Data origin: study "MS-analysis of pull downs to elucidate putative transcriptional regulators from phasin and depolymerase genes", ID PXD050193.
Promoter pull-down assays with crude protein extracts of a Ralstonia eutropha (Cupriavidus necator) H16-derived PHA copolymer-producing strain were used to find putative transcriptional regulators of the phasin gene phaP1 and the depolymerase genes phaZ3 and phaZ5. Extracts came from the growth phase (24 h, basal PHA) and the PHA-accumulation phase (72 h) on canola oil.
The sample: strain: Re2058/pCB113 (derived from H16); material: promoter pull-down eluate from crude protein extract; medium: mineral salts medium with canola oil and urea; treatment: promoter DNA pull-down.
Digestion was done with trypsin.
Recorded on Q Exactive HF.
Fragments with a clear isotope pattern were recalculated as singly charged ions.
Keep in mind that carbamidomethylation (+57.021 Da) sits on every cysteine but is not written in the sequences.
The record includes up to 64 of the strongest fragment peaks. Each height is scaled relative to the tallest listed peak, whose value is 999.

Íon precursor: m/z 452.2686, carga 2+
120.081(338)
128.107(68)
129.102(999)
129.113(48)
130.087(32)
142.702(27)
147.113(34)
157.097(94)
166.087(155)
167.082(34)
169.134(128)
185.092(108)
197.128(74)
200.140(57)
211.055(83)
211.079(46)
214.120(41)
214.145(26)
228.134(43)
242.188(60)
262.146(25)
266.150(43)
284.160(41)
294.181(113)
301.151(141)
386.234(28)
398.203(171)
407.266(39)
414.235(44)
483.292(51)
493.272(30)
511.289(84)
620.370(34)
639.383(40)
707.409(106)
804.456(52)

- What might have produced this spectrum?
  VPSVNLKF [confident]

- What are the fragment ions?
  166.09 -> y1; 294.18 -> y2; 407.27 -> y3; 707.41 -> y6; 804.46 -> y7; 197.13 -> b2; 284.16 -> b3; 266.15 -> b3-H2O; 169.13 -> a2; 301.15 -> internal SVN; 398.20 -> internal PSVN; 414.24 -> internal SVNL; 511.29 -> internal PSVNL; 639.38 -> internal PSVNLK; 120.08 -> imm. F

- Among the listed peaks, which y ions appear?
  y1, y2, y3, y6 and y7.

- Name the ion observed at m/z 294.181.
  The signal at m/z 294.181 is annotated y2: the last 2 residues (KF), charge 1+.

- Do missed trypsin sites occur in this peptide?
  Cleavage was missed after K7, for a total of 1.

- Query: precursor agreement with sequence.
  With a calculated m/z of 452.2686, the error comes to +0.1 ppm.